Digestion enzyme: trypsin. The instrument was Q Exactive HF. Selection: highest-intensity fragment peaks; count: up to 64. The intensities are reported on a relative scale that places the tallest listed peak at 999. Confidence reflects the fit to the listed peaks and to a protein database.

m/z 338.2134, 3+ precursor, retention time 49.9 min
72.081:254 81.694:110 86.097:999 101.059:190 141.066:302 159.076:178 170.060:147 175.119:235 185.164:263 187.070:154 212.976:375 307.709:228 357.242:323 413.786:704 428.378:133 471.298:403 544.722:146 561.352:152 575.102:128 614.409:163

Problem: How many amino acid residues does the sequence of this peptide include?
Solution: Length: 9 residues.

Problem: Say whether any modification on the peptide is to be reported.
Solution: No reportable modification.

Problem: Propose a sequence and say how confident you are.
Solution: ADLVGLLRR
Confidence: almost certain, 99%
Not ruled out: -

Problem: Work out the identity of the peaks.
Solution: 72.081 (Imm-V), 86.097 (Imm-L/I), 159.076 (a2), 175.119 (y1), 187.070 (b2), 307.709 (y5++), 357.242 (y6++), 413.786 (y7++), 471.298 (y8++), 614.409 (y5)